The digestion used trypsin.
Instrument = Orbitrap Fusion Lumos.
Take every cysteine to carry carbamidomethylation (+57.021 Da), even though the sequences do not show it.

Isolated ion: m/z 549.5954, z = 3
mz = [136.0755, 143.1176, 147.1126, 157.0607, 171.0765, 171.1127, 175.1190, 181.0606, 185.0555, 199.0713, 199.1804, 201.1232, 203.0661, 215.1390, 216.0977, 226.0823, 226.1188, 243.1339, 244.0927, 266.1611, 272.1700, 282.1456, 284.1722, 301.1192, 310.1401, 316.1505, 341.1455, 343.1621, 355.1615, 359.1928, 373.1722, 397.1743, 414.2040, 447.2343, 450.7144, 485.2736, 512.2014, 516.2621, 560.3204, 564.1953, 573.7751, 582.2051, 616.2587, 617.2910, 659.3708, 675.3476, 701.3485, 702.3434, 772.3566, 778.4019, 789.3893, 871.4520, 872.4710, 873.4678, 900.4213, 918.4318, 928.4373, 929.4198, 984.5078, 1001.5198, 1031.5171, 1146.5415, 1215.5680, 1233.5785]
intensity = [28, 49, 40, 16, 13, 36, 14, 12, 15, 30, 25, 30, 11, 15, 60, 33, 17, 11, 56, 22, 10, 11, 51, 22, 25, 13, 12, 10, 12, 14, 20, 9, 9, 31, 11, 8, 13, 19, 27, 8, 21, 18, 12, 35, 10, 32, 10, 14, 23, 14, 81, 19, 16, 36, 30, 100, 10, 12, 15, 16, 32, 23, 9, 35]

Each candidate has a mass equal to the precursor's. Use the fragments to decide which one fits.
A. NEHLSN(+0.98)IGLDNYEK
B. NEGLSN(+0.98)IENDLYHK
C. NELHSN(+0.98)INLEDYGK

Choose B, NEGLSN(+0.98)IENDLYHK. Matched ions (b and y): 3 for A, 16 for B and 3 for C.

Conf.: 0.99
What each peak is: y7 (918.4318), y6 (789.3893), a2 (216.0977), b2 (244.0927), y2 (284.1722), int. GL-CO (143.1176), y1 (147.1126), int. GL (171.1127), y10 (1233.5785), y10^2 (617.2910), b2-H2O (226.0823), y5 (675.3476), y8 (1031.5171), y3 (447.2343), int. LS (201.1232), y7-H2O (900.4213), immonium Y (136.0755), y4 (560.3204), y9 (1146.5415), y6-NH3 (772.3566), y2-H2O (266.1611), y9^2 (573.7751), int. GLSN(+0.98) (373.1722), y8^2 (516.2621), int. IE-CO (215.1390), int. SN(+0.98)-H2O (185.0555), y12^2 (702.3434), int. LSN(+0.98) (316.1505), b6 (616.2587), y7-H2O^2 (450.7144), int. SN(+0.98) (203.0661), int. IE (243.1339), int. NDL (343.1621), b4-NH3 (397.1743), y10-H2O (1215.5680)